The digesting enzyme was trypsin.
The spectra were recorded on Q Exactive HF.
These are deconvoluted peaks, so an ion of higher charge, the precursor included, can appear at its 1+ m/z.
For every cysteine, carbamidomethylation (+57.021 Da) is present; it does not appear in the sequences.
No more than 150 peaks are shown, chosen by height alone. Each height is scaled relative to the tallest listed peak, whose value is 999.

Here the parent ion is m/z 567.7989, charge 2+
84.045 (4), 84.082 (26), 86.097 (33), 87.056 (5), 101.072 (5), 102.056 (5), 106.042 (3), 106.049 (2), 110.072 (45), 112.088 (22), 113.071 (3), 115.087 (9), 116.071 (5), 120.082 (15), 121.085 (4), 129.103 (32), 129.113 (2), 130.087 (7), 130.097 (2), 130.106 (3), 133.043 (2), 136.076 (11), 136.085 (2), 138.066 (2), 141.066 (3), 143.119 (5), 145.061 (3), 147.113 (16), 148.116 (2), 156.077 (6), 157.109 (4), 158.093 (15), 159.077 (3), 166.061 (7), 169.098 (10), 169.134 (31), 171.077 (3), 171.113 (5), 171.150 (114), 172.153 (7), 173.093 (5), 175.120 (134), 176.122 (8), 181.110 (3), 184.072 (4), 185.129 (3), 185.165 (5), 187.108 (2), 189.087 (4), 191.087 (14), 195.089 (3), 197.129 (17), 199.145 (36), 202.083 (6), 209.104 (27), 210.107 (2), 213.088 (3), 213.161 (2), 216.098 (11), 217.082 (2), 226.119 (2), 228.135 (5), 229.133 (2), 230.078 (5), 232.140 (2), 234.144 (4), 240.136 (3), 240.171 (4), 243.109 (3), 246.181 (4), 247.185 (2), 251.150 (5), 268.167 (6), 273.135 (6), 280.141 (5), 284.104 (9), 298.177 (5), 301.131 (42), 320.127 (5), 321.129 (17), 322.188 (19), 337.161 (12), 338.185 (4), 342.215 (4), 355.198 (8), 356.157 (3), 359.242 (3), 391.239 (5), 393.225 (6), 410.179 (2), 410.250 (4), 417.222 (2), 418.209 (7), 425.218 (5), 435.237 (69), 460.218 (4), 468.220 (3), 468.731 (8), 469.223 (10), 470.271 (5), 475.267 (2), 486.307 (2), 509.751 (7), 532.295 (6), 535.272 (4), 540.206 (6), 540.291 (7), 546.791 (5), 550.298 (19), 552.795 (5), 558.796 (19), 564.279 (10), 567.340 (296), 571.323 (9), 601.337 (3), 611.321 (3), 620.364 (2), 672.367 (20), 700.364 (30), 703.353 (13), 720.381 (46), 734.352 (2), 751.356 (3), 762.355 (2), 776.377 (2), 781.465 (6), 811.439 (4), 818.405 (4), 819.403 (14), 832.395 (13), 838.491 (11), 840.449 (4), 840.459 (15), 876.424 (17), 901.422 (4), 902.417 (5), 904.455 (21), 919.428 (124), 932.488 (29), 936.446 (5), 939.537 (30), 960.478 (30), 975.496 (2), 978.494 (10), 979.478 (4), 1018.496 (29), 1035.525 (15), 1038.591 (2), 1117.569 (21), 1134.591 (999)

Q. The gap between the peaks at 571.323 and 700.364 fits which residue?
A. A residue mass of 129.043, that of glutamate (E), matches the observed gap of 129.041.

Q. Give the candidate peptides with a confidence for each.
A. VVSEREPYR
Match confidence: 99%

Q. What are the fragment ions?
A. 1134.591 -> precursor | 175.120 -> y1 | 919.428 -> y7-NH3 | 171.150 -> a2 | 435.237 -> y3 | 720.381 -> y5 | 199.145 -> b2 | 960.478 -> b8 | 700.364 -> b6 | 932.488 -> a8 | 1018.496 -> y8-NH3 | 112.088 -> imm. R-NH3 | 672.367 -> a6 | 558.796 -> precursor-H2O^2 | 158.093 -> y1-NH3 | 1035.525 -> y8 | 832.395 -> y6-NH3 | 703.353 -> y5-NH3 | 136.076 -> imm. Y | 564.279 -> y4 | 571.323 -> b5 | 176.122 -> y1 13C | 468.731 -> y7^2 | 418.209 -> y3-NH3 | 509.751 -> y8-NH3^2 | 172.153 -> a2 13C | 268.167 -> b3-H2O | 102.056 -> imm. E | 425.218 -> y6^2 | 338.185 -> y2 | 460.218 -> y7-NH3^2 | 84.045 -> imm. E-H2O | 157.109 -> y1-H2O | 129.113 -> imm. R | 417.222 -> y3-H2O